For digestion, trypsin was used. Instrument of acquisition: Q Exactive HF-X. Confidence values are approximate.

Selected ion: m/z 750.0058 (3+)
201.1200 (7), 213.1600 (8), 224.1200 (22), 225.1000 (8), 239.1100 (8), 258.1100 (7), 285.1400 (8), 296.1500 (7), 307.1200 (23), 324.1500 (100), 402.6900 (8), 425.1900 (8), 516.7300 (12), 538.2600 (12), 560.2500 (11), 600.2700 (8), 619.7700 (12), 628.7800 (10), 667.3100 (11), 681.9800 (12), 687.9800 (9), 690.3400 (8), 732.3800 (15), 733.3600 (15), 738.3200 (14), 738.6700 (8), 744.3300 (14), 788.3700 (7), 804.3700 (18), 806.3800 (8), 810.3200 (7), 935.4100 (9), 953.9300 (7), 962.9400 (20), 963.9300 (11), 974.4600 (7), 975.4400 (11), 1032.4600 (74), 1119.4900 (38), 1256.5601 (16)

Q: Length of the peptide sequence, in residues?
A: 18 residues long.

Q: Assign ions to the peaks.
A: 538.2600 y4; 667.3100 y5; 804.3700 y6; 402.6900 y6^2; 935.4100 y7; 1032.4600 y8; 516.7300 y8^2; 1119.4900 y9; 560.2500 y9^2; 1256.5601 y10; 628.7800 y10^2; 962.9400 y16^2; 687.9800 y17^3; 324.1500 b2; 425.1900 b3; 619.7700 y10-18^2; 953.9300 y16-18^2; 974.4600 b8-18; 963.9300 b16-18^2; 296.1500 a2; 744.3300 parent-17^3; 225.1000 internal-HS

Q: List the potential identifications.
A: WHTSSVFFHSPMHEYAER [99%]